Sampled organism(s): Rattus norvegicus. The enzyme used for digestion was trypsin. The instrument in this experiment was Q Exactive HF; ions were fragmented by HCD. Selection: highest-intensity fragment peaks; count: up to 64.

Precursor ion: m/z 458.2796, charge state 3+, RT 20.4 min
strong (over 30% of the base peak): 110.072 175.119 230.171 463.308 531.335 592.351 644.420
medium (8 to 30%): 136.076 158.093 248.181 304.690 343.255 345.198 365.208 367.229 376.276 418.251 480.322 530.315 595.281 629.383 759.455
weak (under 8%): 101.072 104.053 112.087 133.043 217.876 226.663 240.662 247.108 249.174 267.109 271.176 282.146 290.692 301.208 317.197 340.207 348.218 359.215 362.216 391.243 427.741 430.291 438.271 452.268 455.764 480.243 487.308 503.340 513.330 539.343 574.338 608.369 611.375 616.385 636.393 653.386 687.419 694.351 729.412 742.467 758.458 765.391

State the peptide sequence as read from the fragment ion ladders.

Precursor m/z 458.2796, charge 3+, neutral mass 1371.817 Da.

From the C-terminus, the y series, with water plus one proton (19.018) as its origin:
y1 376.276: +357.258 = K(+229.16)
y2 463.308: +87.032 = S
y3 592.351: +129.043 = E
y4 729.412: +137.061 = H
Step from the final y ion to the whole peptide (MH+): 643.41 = a stretch of undetermined residues

b series, read from the N-terminus, beginning at a proton (1.007):
b2 418.251: +417.244 = a gap that may be G + M, or S + T, after taking off the terminal +229.16 (this step gives no order)
b3 531.335: +113.084 = L/I
b4 644.420: +113.085 = L/I

Result: <gap 417.244>LLHESK(tmt), incomplete where a mass is shown. L stands for leucine or isoleucine, which have the same mass.

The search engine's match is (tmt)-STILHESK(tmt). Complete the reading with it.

417.244 = (tmt)-ST (calculated 417.243)
Its calculated mass is 1371.813 Da, and the precursor gives 1371.817.

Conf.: 99%
Identified fragments: 110.072 immonium H | 644.420 b4 | 463.308 y2 | 531.335 b3 | 592.351 y3 | 230.171 intact tag | 376.276 y1 | 365.208 y4++ | 418.251 b2 | 729.412 y4 | 503.340 a3 | 391.243 b5++ | 574.338 y3-H2O | 267.109 int(HE) | 455.764 b6++ | 513.330 b3-H2O
Likely co-fragmented peptide: (tmt)-HLQAVDYAAR (3+, m/z 458.26): 175.119 y1 | 595.281 y5 | 608.369 b3 | 694.351 y6 | 765.391 y7